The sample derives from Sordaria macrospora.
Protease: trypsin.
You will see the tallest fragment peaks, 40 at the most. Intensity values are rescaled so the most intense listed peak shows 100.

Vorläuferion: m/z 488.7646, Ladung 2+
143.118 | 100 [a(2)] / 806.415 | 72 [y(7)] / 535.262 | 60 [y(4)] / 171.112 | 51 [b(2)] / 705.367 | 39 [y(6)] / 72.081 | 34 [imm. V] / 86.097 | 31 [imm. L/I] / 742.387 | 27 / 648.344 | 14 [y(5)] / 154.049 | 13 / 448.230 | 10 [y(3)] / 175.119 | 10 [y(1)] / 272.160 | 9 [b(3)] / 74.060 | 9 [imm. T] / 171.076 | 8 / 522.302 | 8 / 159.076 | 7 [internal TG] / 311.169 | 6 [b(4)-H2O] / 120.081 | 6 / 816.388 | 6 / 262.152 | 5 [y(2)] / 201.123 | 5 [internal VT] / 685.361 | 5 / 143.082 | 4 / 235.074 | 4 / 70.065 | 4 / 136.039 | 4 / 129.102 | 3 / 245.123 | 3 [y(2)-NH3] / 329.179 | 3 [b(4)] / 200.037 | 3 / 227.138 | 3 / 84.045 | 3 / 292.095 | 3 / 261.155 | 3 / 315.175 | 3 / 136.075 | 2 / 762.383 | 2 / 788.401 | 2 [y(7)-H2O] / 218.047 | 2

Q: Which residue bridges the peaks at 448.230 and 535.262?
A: Taking the difference yields 87.032, in agreement with serine (S), residue mass 87.032.

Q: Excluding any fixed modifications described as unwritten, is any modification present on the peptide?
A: No reportable modification.

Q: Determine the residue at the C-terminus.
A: Arginine (R).

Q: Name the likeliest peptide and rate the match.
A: AVTGISWSR (confidence 99%)

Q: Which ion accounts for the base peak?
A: Ion a(2) is the peak at m/z 143.118: the first 2 residues (AV), charge 1+, minus CO.

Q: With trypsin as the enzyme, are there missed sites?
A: No missed sites.

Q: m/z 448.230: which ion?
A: The ion y(3) accounts for m/z 448.230: the last 3 residues (WSR), charge 1+.